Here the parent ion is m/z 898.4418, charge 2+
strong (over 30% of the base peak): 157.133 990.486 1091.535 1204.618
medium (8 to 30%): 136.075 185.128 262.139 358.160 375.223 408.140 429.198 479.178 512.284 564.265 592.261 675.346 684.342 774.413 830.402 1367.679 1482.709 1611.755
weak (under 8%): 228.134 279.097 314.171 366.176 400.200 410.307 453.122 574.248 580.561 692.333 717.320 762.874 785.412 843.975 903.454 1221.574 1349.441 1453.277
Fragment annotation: 1091.535 (y9) | 1204.618 (y10) | 990.486 (y8) | 157.133 (a2) | 1611.755 (y13) | 512.284 (y4) | 675.346 (y5) | 429.198 (b4) | 185.128 (b2) | 592.261 (b5) | 408.140 (EDY internal) | 1367.679 (y11) | 564.265 (a5) | 1482.709 (y12) | 774.413 (y6) | 262.139 (y2) | 136.075 (immonium Y) | 684.342 (y11 2+) | 358.160 (IED internal) | 375.223 (y3) | 314.171 (b3) | 574.248 (b5-H2O) | 366.176 (HLD internal) | 903.454 (y7) | 279.097 (DY internal) | 400.200 (VYH internal)
Rank 1: AIEDYLTSEVYHLDK
ID confidence: 0.99
Other contenders: none close
Modifications: none | Formula: C81H122N18O28 | Theoretical neutral mass: 1794.8676 Da | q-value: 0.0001 | Observed mass: 1794.869 Da

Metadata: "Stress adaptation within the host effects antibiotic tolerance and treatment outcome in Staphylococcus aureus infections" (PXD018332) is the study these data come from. Taxonomy: Staphylococcus aureus. The sample: extract: insoluble protein fraction, trypsin digest. Protein digestion was performed with trypsin. Data were collected on Q Exactive.